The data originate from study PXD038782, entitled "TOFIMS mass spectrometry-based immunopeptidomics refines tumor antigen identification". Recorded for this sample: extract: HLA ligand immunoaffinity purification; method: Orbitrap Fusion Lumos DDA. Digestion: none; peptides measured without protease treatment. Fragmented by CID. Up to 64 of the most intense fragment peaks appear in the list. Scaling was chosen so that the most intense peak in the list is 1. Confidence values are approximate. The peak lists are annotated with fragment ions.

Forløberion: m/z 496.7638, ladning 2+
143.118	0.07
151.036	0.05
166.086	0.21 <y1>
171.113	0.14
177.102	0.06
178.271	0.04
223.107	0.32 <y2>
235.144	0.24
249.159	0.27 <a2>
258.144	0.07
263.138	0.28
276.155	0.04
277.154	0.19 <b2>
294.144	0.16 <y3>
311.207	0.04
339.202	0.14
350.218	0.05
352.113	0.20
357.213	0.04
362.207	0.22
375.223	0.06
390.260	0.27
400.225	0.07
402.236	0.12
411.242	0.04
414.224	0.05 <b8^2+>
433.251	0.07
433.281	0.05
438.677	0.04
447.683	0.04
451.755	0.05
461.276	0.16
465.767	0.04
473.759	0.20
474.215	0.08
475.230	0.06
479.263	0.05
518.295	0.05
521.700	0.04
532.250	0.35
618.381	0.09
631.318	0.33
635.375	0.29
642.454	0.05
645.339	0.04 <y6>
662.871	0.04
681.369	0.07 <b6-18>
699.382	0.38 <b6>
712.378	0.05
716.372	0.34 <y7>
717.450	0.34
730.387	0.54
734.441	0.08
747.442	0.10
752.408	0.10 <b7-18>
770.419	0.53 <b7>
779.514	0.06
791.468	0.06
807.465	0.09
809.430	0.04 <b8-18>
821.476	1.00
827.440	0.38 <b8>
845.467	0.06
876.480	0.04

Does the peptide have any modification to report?
No reportable modification.

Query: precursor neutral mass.
M = (m/z − 1.00728) × 2 = 991.513 Da.

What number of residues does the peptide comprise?
It has 9 residues.

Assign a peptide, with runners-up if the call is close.
LYAHTIAGF
Estimated confidence: 0.99
Other candidates: none
Looks chimeric with: AVSVFLVEK [z=2] - 171.113 b2, 258.144 b3, 276.155 y2, 357.213 b4, 375.223 y3, 635.375 y5, 734.441 y6, 821.476 y7